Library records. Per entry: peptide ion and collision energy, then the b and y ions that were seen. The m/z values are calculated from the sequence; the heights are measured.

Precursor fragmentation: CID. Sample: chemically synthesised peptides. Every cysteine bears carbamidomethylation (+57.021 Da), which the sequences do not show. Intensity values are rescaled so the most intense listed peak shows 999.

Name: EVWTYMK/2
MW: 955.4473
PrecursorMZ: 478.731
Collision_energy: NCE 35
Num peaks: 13
147.113 77 y1
229.118 87 b2
278.153 366 y2
364.675 999 y5 2+
414.210 25 y6 2+
415.198 37 b3
441.217 688 y3
516.245 6 b4
542.264 883 y4
679.309 5 b5
728.344 593 y5
810.349 22 b6
827.412 17 y6

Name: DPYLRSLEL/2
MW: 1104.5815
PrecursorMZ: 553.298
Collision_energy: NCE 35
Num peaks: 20
213.087 31 b2
261.145 81 y2
323.171 2 b5 2+
366.687 1 b6 2+
374.229 12 y3
376.150 160 b3
423.229 55 b7 2+
447.258 218 y7 2+
461.261 66 y4
487.751 999 b8 2+
489.234 148 b4
495.785 112 y8 2+
617.362 250 y5
645.336 121 b5
730.446 201 y6
732.367 27 b6
845.452 397 b7
893.509 122 y7
974.494 297 b8
990.562 1 y8

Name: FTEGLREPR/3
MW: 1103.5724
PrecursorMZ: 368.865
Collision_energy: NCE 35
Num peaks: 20
136.589 1 y2 2+
175.119 9 y1
201.111 6 y3 2+
249.123 169 b2
272.172 265 y2
279.161 5 y4 2+
335.703 6 y5 2+
352.690 8 b6 2+
364.214 10 y6 2+
378.166 3 b3
401.214 5 y3
417.211 89 b7 2+
428.735 903 y7 2+
435.187 2 b4
465.738 2 b8 2+
479.259 999 y8 2+
548.271 1 b5
557.315 2 y4
670.399 1 y5
704.373 2 b6

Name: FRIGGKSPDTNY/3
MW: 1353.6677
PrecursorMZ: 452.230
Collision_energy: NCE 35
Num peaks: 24
182.081 248 y1
209.134 1 b3 2+
237.645 1 b4 2+
266.156 2 b5 2+
296.124 27 y2
304.177 9 b2
330.203 45 b6 2+
373.719 29 b7 2+
397.172 16 y3
417.261 8 b3
422.245 21 b8 2+
469.714 2 y9 2+
474.282 3 b4
479.759 195 b9 2+
512.199 7 y4
530.283 161 b10 2+
531.304 98 b5
587.304 999 b11 2+
604.307 2 y11 2+
609.251 9 y5
659.399 4 b6
696.284 6 y6
843.484 1 b8
958.510 1 b9

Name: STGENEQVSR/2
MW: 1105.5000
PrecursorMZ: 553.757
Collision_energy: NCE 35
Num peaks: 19
175.119 200 y1
189.087 234 b2
246.108 24 b3
262.151 529 y2
361.219 212 y3
366.685 87 y6 2+
375.151 121 b4
431.207 101 y7 2+
489.194 495 b5
489.278 495 y4
510.241 86 y9 2+
618.237 372 b6
618.321 372 y5
732.363 723 y6
746.295 85 b7
845.364 220 b8
861.406 179 y7
918.428 999 y8
932.396 49 b9

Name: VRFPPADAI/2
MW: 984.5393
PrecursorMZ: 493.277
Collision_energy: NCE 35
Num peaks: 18
203.139 54 y2
250.653 16 b4 2+
256.177 58 b2
299.179 9 b5 2+
318.166 48 y3
389.203 27 y4
392.211 120 b7 2+
403.245 44 b3
427.730 999 b8 2+
443.743 64 y8 2+
486.256 36 y5
500.298 28 b4
583.309 54 y6
597.351 61 b5
668.388 77 b6
730.377 132 y7
783.415 111 b7
854.452 301 b8